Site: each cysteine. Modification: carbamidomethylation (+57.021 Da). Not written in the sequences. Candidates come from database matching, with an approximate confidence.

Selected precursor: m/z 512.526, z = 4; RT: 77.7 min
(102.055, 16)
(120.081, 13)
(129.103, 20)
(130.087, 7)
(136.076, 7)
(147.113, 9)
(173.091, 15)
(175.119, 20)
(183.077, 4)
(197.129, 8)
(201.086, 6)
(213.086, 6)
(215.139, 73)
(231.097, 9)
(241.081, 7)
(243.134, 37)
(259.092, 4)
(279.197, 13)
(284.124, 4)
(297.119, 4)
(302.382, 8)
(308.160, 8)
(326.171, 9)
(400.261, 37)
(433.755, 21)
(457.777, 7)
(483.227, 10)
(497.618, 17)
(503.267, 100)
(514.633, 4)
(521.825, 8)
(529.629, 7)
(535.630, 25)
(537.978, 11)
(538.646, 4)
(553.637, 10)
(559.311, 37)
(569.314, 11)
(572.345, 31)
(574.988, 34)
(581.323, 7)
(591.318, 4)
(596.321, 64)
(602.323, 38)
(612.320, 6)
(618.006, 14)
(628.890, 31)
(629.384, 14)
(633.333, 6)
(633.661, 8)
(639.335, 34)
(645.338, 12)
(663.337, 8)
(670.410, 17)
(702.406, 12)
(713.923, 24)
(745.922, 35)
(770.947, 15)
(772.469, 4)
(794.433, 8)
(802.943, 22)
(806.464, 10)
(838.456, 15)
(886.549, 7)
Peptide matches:
1. LEEANSM(ox)LTKDIEILRR	99%
Mods: oxidation on M7
Intensity explained: 55%
Protein: Rho-associated protein kinase 1 (ROCK1, Q13464)
Protein positions: 941-957
Annotation:
imm E 102.055
int EA-CO 173.091
y1 175.119
int EA-H2O 183.077
int EA 201.086
a2 215.139
int EE-CO 231.097
int EE-H2O 241.081
b2 243.134
int EE 259.092
y4^2 279.197
y6^2 400.261
y7^2 457.777
y12^3 497.618
y8^2 521.825
y13^3 535.630
y14^3 559.311
y9^2 572.345
y15^3 602.323
y10^2 628.890
y16^3 645.338
y11-CH4SO^2 670.410
y11^2 702.406
y12-CH4SO^2 713.923
y12^2 745.922
y13-CH4SO^2 770.947
y13-NH3^2 794.433
y13^2 802.943
y14-CH4SO^2 806.464
y14^2 838.456

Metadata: The sample derives from Homo sapiens. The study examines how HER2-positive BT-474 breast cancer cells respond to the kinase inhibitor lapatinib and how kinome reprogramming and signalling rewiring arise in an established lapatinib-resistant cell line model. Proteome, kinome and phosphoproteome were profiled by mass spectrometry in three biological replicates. Conditions of this sample: material: cultured breast cancer cells. The sample was digested using trypsin. The technique used to fragment the peptides was HCD.